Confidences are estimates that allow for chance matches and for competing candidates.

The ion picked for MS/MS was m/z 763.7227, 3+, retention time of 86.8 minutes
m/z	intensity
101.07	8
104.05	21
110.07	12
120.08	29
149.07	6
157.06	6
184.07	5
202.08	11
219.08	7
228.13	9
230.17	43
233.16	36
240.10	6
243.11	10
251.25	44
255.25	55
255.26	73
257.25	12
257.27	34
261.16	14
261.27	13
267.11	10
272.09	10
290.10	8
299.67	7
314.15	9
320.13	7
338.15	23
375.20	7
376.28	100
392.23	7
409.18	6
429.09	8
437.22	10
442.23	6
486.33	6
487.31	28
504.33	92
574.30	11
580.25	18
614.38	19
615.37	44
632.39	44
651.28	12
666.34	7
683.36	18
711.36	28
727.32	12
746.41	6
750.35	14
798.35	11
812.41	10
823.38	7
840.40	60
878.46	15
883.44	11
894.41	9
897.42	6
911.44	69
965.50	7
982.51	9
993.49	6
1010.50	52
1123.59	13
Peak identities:
101.07,imm(Q)
104.05,imm(M)
110.07,imm(H)
120.08,imm(F)
184.07,int NS-H2O
202.08,int NS
228.13,int LN
230.17,intact tag
233.16,a2
243.11,int NQ
261.16,b2
267.11,int HE
272.09,int SSD-H2O
290.10,int SSD
314.15,int NQA
320.13,int AHE-H2O
338.15,int AHE
375.20,b3
376.28,y1
409.18,int AHEA
437.22,int HEAV
486.33,y2-H2O
487.31,y2-NH3
504.33,y2
574.30,b5
614.38,y3-H2O
615.37,y3-NH3
632.39,y3
683.36,a6
711.36,b6
746.41,y4-NH3
812.41,a7
823.38,b7-NH3
840.40,b7
878.46,y5
883.44,a8
894.41,b8-NH3
911.44,b8
965.50,y6
982.51,a9
993.49,b9-NH3
1010.50,b9
1123.59,b10
Likeliest peptide: LFNQAHEAVLNSSDMQQK[TMT6plex] (0.99)
PTMs: a TMT 6/10/11-plex tag on K18; Molecular formula: C95[13C]4H158N27[15N]O32S; Monoisotopic mass: 2288.1422 Da; Explained intensity: 72%; Cleavages seen: 13 of 17; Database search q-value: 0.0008; Protein match: glutathione transferase (A0A3Q2FE54); Residues: 205-222; Organism: Cyprinodon variegatus; Precursor neutral mass: 2288.146 Da

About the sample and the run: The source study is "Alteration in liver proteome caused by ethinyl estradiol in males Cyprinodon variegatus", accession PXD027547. The sample comes from Cyprinodon variegatus. Proteolytic enzyme: trypsin. Measured on LTQ Orbitrap Elite.